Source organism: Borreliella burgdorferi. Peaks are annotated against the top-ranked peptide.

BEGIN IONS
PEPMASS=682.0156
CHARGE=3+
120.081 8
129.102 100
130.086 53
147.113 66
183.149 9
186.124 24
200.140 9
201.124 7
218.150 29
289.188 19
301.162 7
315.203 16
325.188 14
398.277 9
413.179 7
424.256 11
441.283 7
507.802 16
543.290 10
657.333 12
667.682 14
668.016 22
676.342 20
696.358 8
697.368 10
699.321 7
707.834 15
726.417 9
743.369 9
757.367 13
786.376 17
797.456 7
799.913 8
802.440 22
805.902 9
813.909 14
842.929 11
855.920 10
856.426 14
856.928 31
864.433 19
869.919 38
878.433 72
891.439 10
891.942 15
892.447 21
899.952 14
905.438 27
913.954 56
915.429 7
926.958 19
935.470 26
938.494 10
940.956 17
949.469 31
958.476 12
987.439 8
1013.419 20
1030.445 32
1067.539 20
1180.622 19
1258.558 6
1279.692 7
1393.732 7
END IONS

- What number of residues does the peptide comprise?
  Residue count: 17.

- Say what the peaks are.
  y1 = 147.113, y2 = 218.150, y3 = 289.188, y9++ = 507.802, b5 = 657.333, b6 = 786.376, b7 = 915.429, b8 = 1030.445, b10 = 1258.558, b11++ = 707.834, b12++ = 757.367, b13++ = 813.909, b14++ = 878.433, b15++ = 913.954, b16++ = 949.469, y1-H2O = 129.102, y1-NH3 = 130.086, y2-H2O = 200.140, y2-NH3 = 201.124, y13-NH3++ = 743.369, y14-NH3++ = 799.913, y15-NH3++ = 864.433, b8-NH3 = 1013.419, b11-NH3++ = 699.321, b14-NH3++ = 869.919, b15-NH3++ = 905.438, b16-NH3++ = 940.956, precursor-NH3+++ = 676.342

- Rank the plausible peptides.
  * (+42.01)-TREIN(+0.98)EEDVERVIEAAK (high)

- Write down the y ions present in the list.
  y1, y2, y3 and y9.

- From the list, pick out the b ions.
  b5, b6, b7, b8, b10, b11, b12, b13, b14, b15 and b16.

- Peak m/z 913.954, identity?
  The m/z 913.954 peak is b15++, meaning the first 15 residues (TREINEEDVERVIEA), charge 2+.